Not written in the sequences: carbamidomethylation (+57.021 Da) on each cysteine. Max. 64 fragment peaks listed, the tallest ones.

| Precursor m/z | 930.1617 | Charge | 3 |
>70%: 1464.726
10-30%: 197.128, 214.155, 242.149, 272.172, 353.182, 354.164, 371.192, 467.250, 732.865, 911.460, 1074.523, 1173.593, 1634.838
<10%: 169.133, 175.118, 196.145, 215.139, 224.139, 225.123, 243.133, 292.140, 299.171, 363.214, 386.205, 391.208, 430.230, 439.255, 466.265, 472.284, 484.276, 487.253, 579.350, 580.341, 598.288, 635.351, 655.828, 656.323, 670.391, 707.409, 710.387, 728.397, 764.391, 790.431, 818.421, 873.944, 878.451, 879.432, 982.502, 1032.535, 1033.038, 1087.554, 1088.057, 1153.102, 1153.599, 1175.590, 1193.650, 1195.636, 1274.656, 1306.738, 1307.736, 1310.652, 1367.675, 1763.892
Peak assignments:
  1464.726 y_12
  732.865 y_12++
  1074.523 y_8
  214.155 a_2
  242.149 b_2
  371.192 b_3
  1173.593 y_9
  467.250 b_4-NH3
  353.182 b_3-H2O
  1634.838 y_14
  354.164 b_3-NH3
  272.172 y_2
  911.460 y_7
  635.351 y_5
  225.123 b_2-NH3
  484.276 b_4
  466.265 b_4-H2O
  391.208 int. PGHV
  292.140 int. PGH
  243.133 int. IE
  1033.038 y_18++ isotope
  1088.057 y_19-H2O++ isotope
  764.391 y_6
  1153.599 y_20++ isotope
  224.139 b_2-H2O
  299.171 int. LQG
  1310.652 y_10
  1193.650 b_11-H2O
  1367.675 y_11
  655.828 y_10++
  430.230 int. LQTS
  472.284 y_4
  215.139 int. IE-CO
  175.118 y_1
  579.350 b_5-H2O
  1307.736 b_12-H2O isotope
  1032.535 y_18++
  386.205 int. SLQG
  1306.738 b_12-H2O
  1153.102 y_20++
  1087.554 y_19-H2O++
  707.409 b_6-H2O
Candidates, best first:
1. QIEILQTSLQGIPGHVYFEYSIPR, probability 99%
Mods: none; Theoretical neutral mass: 2787.4596 Da; Precursor mass error: +1.3 ppm; Explained intensity: 81%; Bond coverage: 16 of 23; Protein: Schlafen group 3-like DNA/RNA helicase domain-containing protein (Bd2676, Q6MJU2); Location: 44-67; Neutral mass: 2787.463 Da

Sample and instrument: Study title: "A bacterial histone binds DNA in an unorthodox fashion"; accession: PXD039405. The sample: organism: Bdellovibrio bacteriovorus; material: cells; extract: whole cell extract; method: Q Exactive, HCD, 120 min gradient. For digestion, trypsin was used. Fragmentation was carried out by HCD.